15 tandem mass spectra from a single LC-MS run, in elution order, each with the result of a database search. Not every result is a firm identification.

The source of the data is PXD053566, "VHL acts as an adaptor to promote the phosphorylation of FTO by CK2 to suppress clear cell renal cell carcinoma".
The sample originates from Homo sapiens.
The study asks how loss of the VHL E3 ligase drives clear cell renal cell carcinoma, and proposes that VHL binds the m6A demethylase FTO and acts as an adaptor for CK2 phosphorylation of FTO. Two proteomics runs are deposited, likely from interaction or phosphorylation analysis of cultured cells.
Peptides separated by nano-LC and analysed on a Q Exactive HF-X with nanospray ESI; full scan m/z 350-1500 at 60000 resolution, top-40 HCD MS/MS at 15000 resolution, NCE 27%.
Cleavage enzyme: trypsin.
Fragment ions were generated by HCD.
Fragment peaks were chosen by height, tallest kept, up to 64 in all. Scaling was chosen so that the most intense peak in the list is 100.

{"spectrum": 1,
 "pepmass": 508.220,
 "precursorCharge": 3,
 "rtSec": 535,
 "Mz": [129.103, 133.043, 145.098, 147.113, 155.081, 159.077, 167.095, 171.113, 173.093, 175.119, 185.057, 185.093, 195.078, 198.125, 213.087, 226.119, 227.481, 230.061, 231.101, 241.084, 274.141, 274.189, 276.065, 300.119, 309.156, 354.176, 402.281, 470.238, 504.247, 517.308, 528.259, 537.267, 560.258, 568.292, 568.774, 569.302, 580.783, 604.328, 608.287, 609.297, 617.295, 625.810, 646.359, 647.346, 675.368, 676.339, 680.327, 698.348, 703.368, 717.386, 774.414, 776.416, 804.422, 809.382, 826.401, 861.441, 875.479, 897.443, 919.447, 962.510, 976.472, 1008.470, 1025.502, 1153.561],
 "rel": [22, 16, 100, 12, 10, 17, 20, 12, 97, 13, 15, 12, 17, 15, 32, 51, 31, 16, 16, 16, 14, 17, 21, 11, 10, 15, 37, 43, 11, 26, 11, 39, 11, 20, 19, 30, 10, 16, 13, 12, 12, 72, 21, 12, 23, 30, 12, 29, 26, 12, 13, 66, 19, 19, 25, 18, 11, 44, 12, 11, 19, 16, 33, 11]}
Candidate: C(cam)DSSPD(cam)SAEDVRK, weak, 40%; alternatively C(cam)DSSPDSAE(cam)DVRK, very weak, 30%; alternatively another sequence or form, very weak, 30%
Assignments under the best match: 147.113 y1; 402.281 y3; 517.308 y4; 646.359 y5; 717.386 y6; 804.422 y7; 976.472 y8; 537.267 y9^2; 580.783 y10^2; 276.065 b2; 129.103 y1-H2O; 528.259 y9-H2O^2; 133.043 a1

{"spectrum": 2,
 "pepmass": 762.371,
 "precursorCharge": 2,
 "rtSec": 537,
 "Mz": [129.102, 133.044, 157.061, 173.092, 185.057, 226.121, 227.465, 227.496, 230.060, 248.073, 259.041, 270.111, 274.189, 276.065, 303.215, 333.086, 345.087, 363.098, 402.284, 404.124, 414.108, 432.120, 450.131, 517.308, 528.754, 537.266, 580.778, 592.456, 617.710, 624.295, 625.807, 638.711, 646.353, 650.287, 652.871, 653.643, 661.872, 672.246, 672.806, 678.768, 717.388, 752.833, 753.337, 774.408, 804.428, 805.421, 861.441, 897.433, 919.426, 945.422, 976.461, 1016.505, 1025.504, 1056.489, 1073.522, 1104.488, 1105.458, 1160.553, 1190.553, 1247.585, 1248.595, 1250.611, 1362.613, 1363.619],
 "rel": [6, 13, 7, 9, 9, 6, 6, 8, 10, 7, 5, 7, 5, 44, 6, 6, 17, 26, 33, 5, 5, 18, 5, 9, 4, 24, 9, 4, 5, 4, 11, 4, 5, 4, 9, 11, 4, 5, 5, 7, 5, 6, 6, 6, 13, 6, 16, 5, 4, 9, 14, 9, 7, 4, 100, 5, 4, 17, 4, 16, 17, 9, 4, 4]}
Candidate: TATPQQAQEVH(cam)EK, very weak, 20%; alternatively TATPQQAQE(cam)VHEK, very weak, 10%; alternatively TATPQQAQEVHE(cam)K, very weak, 5%; alternatively another sequence or form, moderate, 65%
Assignments under the best match: 897.433 y7; 1025.504 y8; 1250.611 y10; 625.807 y10^2; 173.092 b2; 1248.595 b11; 129.102 y1-H2O

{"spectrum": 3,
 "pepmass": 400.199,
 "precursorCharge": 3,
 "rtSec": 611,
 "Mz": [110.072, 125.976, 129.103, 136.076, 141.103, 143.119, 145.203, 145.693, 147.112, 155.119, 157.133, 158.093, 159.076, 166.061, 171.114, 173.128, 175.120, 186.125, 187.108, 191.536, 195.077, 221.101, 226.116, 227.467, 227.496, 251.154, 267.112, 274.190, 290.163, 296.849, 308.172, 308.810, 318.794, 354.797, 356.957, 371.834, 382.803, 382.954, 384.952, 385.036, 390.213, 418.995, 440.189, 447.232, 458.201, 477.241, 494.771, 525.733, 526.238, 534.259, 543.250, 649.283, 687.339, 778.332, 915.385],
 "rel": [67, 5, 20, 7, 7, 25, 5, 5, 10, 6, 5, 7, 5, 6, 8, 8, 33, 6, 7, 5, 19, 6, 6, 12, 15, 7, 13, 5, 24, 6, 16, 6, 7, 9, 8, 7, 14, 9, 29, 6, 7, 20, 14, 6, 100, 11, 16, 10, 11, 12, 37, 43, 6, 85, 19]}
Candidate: LGIHED(cam)STNR, weak, 60%; alternatively another sequence or form, weak, 40%
Assignments: 175.120 y1; 390.213 y3; 477.241 y4; 649.283 y5; 778.332 y6; 915.385 y7; 458.201 y7^2; 543.250 y9^2; 171.114 b2; 158.093 y1-NH3; 143.119 a2; 308.172 int GIH; 110.072 Imm-H

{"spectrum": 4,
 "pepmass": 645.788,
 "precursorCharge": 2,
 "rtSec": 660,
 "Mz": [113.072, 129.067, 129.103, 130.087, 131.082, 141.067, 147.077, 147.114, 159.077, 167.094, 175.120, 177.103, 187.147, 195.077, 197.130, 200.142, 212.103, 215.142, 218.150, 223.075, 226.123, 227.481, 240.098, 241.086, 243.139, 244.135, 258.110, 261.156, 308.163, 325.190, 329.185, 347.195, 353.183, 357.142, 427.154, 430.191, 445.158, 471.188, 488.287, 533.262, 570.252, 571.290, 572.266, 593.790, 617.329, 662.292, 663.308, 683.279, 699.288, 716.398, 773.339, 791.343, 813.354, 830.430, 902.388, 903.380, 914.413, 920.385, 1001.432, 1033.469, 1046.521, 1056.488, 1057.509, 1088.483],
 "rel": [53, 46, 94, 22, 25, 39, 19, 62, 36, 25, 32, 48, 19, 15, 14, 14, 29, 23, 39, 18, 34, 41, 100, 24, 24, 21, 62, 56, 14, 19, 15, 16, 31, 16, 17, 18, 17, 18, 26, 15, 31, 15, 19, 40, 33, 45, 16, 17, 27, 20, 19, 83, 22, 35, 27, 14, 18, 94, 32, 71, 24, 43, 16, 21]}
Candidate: EQLEEEE(cam)EAK, moderate, 65%; alternatively EQLEEE(cam)EEAK, very weak, 5%; alternatively another sequence or form, very weak, 30%
Assignments under the best match: 147.114 y1; 218.150 y2; 347.195 y3; 533.262 y4; 662.292 y5; 791.343 y6; 920.385 y7; 1033.469 y8; 258.110 b2; 129.103 y1-H2O; 130.087 y1-NH3; 329.185 y3-H2O; 773.339 y6-H2O; 902.388 y7-H2O; 572.266 y9-H2O^2; 240.098 b2-H2O; 241.086 b2-NH3; 353.183 b3-H2O; 445.158 int EEE(cam)

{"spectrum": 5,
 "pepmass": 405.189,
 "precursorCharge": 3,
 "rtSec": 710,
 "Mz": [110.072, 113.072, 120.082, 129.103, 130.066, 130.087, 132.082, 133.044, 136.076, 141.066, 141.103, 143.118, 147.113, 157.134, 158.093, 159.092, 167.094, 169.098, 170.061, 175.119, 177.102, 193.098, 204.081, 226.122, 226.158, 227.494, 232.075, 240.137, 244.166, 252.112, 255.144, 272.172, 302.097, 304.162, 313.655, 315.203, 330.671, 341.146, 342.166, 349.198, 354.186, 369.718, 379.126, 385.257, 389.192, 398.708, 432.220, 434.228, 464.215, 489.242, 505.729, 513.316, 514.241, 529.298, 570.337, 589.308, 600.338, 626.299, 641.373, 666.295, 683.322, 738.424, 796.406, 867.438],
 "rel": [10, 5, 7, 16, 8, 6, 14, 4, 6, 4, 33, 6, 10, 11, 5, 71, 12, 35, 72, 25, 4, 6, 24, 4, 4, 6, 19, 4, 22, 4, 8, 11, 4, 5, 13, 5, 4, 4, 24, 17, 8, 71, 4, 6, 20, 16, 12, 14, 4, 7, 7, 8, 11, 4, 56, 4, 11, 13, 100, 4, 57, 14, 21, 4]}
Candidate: WC(cam)AIGH(cam)QER, moderate, 70%; alternatively another sequence or form, very weak, 30%
Assignments: 175.119 y1; 304.162 y2; 432.220 y3; 626.299 y4; 313.655 y4^2; 683.322 y5; 342.166 y5^2; 796.406 y6; 398.708 y6^2; 867.438 y7; 434.228 y7^2; 514.241 y8^2; 158.093 y1-NH3; 666.295 y5-NH3; 505.729 y8-NH3^2; 110.072 Imm-H; 133.044 Imm-C(cam); 159.092 Imm-W

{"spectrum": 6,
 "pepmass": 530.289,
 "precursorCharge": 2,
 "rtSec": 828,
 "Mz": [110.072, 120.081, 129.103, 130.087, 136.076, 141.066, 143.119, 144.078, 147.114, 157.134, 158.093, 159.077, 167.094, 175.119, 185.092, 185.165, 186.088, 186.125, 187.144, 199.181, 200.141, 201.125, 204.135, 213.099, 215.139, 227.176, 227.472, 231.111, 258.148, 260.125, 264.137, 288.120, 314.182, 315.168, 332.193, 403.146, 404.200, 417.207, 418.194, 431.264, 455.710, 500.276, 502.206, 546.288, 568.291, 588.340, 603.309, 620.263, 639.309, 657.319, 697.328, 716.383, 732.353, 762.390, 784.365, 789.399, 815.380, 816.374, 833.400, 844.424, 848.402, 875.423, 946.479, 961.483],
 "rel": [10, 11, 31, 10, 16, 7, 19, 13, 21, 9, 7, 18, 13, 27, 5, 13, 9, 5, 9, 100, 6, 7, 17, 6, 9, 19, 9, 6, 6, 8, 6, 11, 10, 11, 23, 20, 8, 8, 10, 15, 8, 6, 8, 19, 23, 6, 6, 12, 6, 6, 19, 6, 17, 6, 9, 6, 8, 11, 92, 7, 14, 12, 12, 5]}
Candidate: LITE(cam)DVQGK, weak, 40%; alternatively LITED(cam)VQGK, very weak, 35%; alternatively another sequence or form, very weak, 25%
Assignments under the best match: 147.114 y1; 204.135 y2; 332.193 y3; 431.264 y4; 546.288 y5; 732.353 y6; 833.400 y7; 417.207 y7^2; 946.479 y8; 227.176 b2; 129.103 y1-H2O; 130.087 y1-NH3; 186.125 y2-H2O; 314.182 y3-H2O; 315.168 y3-NH3; 815.380 y7-H2O; 816.374 y7-NH3; 199.181 a2; 158.093 int QG-CO; 186.088 int QG; 187.144 int IT-CO; 215.139 int IT; 260.125 int TE(cam)-CO; 288.120 int TE(cam); 403.146 int TE(cam)D

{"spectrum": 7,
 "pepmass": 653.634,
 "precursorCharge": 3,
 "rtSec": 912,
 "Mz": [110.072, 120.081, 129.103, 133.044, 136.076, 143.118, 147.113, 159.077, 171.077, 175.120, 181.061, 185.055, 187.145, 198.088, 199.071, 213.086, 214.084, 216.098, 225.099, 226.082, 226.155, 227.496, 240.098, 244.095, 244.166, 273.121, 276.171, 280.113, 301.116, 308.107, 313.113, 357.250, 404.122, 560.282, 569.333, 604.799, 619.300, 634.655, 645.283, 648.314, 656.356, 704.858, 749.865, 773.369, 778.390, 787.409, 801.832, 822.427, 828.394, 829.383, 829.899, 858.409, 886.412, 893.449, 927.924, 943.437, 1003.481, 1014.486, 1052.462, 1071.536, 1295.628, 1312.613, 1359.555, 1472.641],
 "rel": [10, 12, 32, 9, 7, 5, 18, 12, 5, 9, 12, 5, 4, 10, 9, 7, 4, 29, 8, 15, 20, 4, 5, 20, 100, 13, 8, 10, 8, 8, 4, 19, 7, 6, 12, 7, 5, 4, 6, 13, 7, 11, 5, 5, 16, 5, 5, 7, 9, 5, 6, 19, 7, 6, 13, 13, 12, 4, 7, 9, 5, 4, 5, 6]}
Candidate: NEC(cam)FLSHKDD(cam)SPDLPK, very weak, 35%; alternatively NEC(cam)FLSHKD(cam)DSPDLPK, very weak, 35%; alternatively another sequence or form, very weak, 30%
Assignments under the best match: 147.113 y1; 244.166 y2; 357.250 y3; 569.333 y5; 656.356 y6; 943.437 y8; 1071.536 y9; 604.799 y10^2; 1295.628 y11; 648.314 y11^2; 704.858 y12^2; 778.390 y13^2; 858.409 y14^2; 244.095 b2; 404.122 b3; 801.832 b13^2; 129.103 y1-H2O; 226.155 y2-H2O; 226.082 b2-H2O; 216.098 a2; 213.086 int PD; 225.099 int SH; 280.113 int C(cam)F-CO; 308.107 int C(cam)F; 110.072 Imm-H; 120.081 Imm-F; 133.044 Imm-C(cam)

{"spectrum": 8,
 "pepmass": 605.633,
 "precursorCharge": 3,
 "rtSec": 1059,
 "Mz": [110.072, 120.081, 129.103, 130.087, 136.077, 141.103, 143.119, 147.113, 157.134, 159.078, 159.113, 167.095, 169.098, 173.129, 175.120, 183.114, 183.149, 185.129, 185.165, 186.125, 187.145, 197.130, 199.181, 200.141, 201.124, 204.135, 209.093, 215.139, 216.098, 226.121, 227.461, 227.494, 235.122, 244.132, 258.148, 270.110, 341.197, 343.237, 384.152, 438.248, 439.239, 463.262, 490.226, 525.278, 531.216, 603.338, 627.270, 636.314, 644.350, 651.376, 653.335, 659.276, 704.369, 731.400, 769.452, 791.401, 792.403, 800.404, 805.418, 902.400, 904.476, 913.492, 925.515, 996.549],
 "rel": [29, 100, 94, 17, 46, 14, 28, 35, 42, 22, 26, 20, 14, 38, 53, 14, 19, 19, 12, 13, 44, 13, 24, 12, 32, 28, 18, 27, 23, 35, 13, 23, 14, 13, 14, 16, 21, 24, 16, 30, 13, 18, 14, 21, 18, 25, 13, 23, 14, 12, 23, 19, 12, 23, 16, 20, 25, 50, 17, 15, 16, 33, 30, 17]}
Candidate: DKPD(cam)NFQLFQSPHGK, weak, 60%; alternatively D(cam)KPDNFQLFQSPHGK, very weak, 5%; alternatively (cam)-DKPDNFQLFQSPHGK, very weak, 5%; alternatively another sequence or form, very weak, 30%
Assignments under the best match: 147.113 y1; 204.135 y2; 341.197 y3; 438.248 y4; 525.278 y5; 653.335 y6; 800.404 y7; 913.492 y8; 244.132 b2; 627.270 b5; 902.400 b7; 129.103 y1-H2O; 130.087 y1-NH3; 186.125 y2-H2O; 636.314 y6-NH3; 226.121 b2-H2O; 384.152 int PD(cam)N; 659.276 int PD(cam)NFQ; 110.072 Imm-H; 120.081 Imm-F

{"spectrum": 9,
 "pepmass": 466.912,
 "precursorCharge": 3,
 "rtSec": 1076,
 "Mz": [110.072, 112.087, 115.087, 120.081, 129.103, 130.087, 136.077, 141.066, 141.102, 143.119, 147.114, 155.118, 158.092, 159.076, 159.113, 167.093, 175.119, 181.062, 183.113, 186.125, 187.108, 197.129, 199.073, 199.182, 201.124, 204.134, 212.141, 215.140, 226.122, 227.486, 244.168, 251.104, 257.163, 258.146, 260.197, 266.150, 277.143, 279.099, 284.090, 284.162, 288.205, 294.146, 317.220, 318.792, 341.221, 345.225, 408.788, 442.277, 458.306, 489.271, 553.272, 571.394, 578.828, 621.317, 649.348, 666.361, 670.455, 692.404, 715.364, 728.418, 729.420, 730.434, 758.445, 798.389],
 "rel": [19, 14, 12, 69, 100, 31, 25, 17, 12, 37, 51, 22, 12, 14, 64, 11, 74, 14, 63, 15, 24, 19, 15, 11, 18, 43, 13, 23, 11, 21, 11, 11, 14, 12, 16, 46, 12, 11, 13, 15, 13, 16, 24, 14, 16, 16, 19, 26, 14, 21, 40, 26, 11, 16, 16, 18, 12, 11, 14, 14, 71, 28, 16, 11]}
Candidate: ED(cam)LRLPEGDLGK, very weak, 20%; alternatively (cam)-EDLRLPEGDLGK, very weak, 10%; alternatively E(cam)DLRLPEGDLGK, very weak, 10%; alternatively another sequence or form, weak, 60%
Assignments under the best match: 147.114 y1; 204.134 y2; 317.220 y3; 159.113 y3^2; 489.271 y5; 715.364 y7; 129.103 y1-H2O; 130.087 y1-NH3; 186.125 y2-H2O; 187.108 y2-NH3; 284.090 b2-H2O; 553.272 b4-H2O; 277.143 b4-H2O^2; 666.361 b5-H2O; 112.087 Imm-R-NH3

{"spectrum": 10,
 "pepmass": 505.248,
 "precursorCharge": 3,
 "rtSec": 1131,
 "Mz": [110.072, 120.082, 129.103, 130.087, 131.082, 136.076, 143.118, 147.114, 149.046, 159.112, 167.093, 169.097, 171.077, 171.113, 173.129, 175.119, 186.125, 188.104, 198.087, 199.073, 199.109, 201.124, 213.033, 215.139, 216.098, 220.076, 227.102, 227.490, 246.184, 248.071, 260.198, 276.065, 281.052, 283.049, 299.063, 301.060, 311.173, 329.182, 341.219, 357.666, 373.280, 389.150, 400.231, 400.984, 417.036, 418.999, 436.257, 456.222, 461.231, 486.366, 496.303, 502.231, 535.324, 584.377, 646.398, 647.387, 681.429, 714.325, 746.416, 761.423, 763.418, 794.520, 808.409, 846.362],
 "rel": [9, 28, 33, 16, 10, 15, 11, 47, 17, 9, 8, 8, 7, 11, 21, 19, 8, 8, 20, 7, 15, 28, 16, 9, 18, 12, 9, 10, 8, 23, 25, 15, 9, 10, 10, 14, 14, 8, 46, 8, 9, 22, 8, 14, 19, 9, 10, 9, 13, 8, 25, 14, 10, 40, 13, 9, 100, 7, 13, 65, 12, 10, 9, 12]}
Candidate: TPELNLDQFH(cam)DK, very weak, 20%; alternatively TPELNLDQFHD(cam)K, very weak, 20%; alternatively another sequence or form, weak, 60%
Assignments under the best match: 147.114 y1; 456.222 y3; 846.362 y6; 199.109 b2; 129.103 y1-H2O; 130.087 y1-NH3; 714.325 y5-NH3; 357.666 y5-NH3^2; 171.113 a2; 110.072 Imm-H; 120.082 Imm-F

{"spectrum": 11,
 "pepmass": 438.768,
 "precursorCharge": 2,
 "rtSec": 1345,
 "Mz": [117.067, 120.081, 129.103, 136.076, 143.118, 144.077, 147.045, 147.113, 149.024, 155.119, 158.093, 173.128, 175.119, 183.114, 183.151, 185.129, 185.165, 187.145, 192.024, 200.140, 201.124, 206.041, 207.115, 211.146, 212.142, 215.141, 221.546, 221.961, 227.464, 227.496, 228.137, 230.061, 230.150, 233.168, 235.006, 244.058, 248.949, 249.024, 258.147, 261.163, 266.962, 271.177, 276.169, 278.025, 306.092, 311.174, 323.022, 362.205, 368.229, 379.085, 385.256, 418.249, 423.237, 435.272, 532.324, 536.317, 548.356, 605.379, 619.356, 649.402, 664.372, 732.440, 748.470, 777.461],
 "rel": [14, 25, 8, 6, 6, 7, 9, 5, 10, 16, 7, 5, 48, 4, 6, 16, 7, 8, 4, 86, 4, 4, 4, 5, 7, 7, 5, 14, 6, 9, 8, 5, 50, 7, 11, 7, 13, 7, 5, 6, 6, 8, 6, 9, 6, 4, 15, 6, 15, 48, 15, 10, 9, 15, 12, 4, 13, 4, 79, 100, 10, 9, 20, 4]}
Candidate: (cam)-AVTIFIR, strong, 85%; alternatively another sequence or form, very weak, 15%
Molecular formula: C41H69N11O10
Assignments: 175.119 y1; 435.272 y3; 548.356 y4; 649.402 y5; 748.470 y6; 228.137 b2; 158.093 y1-NH3; 271.177 y2-NH3; 418.249 y3-NH3; 311.174 b3-H2O; 200.140 a2; 362.205 int TIF; 120.081 Imm-F

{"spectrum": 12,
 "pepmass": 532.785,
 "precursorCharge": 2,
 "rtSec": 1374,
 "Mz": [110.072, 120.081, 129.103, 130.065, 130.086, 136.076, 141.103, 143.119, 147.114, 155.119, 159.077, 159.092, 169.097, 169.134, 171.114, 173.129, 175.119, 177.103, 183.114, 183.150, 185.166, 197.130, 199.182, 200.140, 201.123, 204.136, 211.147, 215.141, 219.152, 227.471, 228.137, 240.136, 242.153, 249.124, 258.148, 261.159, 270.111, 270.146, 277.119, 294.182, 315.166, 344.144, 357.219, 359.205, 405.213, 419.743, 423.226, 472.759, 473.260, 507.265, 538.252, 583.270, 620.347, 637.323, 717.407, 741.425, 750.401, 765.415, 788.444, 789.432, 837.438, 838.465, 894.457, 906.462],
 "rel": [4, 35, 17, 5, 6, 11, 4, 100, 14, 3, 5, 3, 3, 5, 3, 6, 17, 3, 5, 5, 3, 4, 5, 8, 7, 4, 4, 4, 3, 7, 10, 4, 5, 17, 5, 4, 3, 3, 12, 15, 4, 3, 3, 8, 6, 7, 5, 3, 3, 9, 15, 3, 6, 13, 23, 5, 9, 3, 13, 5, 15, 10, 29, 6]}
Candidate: (cam)-LGSLVDEFK, strong, 85%; alternatively another sequence or form, very weak, 15%
Molecular formula: C48H77N11O16
Assignments: 147.114 y1; 294.182 y2; 423.226 y3; 538.252 y4; 637.323 y5; 750.401 y6; 837.438 y7; 894.457 y8; 171.114 b1; 228.137 b2; 315.166 b3; 129.103 y1-H2O; 130.086 y1-NH3; 405.213 y3-H2O; 143.119 a1; 200.140 a2; 173.129 int SL-CO; 183.114 int SL-H2O; 201.123 int SL; 240.136 int GSL-H2O; 249.124 int EF-CO; 258.148 int GSL; 277.119 int EF; 344.144 int VDE; 120.081 Imm-F

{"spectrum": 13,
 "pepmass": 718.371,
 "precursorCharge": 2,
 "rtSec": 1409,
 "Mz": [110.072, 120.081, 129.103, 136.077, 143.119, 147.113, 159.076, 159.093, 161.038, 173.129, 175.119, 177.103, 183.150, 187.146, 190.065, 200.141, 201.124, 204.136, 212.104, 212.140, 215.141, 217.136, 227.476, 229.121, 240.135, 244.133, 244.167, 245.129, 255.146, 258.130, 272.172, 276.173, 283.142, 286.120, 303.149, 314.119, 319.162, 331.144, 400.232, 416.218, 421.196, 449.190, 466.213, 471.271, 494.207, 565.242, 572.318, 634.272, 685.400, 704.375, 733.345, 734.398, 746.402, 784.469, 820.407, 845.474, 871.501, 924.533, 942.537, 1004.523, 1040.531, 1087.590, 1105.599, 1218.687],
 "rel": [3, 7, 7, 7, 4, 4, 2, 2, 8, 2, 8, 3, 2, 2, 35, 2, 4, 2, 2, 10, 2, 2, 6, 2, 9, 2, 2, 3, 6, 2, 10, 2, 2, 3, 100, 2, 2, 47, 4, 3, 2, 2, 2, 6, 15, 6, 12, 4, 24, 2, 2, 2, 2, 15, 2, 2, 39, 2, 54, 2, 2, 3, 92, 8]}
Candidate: (cam)-C(cam)LYASVLTAQPR, moderate, 70%; alternatively another sequence or form, very weak, 30%
Assignments: 175.119 y1; 272.172 y2; 400.232 y3; 471.271 y4; 572.318 y5; 685.400 y6; 784.469 y7; 871.501 y8; 942.537 y9; 1105.599 y10; 1218.687 y11; 331.144 b2; 494.207 b3; 565.242 b4; 255.146 y2-NH3; 924.533 y9-H2O; 1087.590 y10-H2O; 634.272 b5-H2O; 190.065 a1; 303.149 a2; 466.213 a3; 159.076 int AS; 187.146 int LT-CO; 215.141 int LT; 136.077 Imm-Y

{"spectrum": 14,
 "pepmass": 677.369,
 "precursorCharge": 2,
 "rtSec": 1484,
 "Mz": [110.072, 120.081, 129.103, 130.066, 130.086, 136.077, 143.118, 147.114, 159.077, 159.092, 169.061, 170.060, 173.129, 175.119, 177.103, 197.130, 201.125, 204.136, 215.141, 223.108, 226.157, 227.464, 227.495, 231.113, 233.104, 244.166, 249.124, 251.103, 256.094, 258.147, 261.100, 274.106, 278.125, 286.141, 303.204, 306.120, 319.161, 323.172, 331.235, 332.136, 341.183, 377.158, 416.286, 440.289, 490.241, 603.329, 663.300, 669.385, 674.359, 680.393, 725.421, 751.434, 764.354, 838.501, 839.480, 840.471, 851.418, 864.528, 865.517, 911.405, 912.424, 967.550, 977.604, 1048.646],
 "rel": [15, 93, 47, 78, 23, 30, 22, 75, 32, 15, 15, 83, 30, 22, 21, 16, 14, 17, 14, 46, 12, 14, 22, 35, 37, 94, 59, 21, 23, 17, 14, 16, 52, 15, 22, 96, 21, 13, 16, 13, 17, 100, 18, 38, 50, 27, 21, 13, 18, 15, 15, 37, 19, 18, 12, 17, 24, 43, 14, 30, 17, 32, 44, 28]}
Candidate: EGSIEID(cam)IPVPK, moderate, 75%; alternatively another sequence or form, very weak, 25%
Assignments: 147.114 y1; 244.166 y2; 440.289 y4; 725.421 y6; 838.501 y7; 967.550 y8; 274.106 b3; 129.103 y1-H2O; 130.086 y1-NH3; 226.157 y2-H2O; 169.061 b2-H2O; 256.094 b3-H2O; 159.077 a2

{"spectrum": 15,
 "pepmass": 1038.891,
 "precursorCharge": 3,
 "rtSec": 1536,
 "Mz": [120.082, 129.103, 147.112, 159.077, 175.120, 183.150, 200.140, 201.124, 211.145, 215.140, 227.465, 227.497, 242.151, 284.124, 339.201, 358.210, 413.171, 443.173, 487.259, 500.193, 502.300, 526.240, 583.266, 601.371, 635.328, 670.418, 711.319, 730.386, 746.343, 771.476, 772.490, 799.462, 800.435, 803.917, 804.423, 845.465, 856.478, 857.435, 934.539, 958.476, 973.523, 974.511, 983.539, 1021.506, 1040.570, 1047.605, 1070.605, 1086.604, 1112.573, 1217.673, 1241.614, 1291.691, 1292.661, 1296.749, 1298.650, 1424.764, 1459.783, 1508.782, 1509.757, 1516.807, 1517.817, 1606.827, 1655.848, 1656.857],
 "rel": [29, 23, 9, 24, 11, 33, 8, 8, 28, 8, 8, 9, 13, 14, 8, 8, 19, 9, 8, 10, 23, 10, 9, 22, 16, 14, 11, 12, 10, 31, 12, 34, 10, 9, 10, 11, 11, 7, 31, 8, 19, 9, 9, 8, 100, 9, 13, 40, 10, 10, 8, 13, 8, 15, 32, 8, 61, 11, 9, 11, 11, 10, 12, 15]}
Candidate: KLDVTIEPSEE(cam)PLFPADELYGIVGANLK, very weak, 30%; alternatively KLDVTIEPSE(cam)EPLFPADELYGIVGANLK, very weak, 10%; alternatively another sequence or form, weak, 60%
Assignments under the best match: 147.112 y1; 502.300 y5; 601.371 y6; 771.476 y8; 934.539 y9; 1047.605 y10; 1291.691 y12; 1459.783 y14; 730.386 y14^2; 1606.827 y15; 803.917 y15^2; 670.418 b6; 799.462 b7; 983.539 b9; 1112.573 b10; 1298.650 b11; 1508.782 b13; 1655.848 b14; 129.103 y1-H2O; 339.201 b3-H2O; 284.124 int PAD; 358.210 int PLF; 120.082 Imm-F; 804.423 y15^2 isotope; 1656.857 b14 isotope